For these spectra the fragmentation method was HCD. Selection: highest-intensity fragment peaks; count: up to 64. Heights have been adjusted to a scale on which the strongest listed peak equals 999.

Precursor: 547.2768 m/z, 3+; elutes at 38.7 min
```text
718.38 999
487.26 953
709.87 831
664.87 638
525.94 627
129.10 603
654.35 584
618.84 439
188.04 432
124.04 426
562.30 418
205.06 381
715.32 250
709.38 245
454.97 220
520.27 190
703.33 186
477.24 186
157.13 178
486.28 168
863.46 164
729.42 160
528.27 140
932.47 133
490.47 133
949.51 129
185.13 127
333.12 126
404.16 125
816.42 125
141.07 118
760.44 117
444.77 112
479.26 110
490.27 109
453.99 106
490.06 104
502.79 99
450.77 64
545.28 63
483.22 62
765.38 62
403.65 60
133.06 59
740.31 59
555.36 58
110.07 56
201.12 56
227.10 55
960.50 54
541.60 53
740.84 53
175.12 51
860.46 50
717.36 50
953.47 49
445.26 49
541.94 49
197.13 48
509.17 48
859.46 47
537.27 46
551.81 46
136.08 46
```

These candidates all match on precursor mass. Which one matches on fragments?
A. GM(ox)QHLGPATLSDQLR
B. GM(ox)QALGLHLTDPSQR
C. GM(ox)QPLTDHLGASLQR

The answer is B.

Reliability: 0.99
Peak identities: 718.38 y13++, 487.26 y4, 709.87 y13-NH3++, 525.94 precursor-CH4SO+++, 654.35 y12++, 618.84 y11++, 562.30 y10++, 205.06 b2, 709.38 y13-H2O++, 703.33 y6, 477.24 y8++, 157.13 int(AL-CO), 528.27 y14+++, 185.13 int(AL), 333.12 b3, 404.16 b4, 816.42 y7, 141.07 b2-CH4SO, 479.26 y13+++, 110.07 immonium H, 541.60 precursor-NH3+++, 175.12 y1, 953.47 y8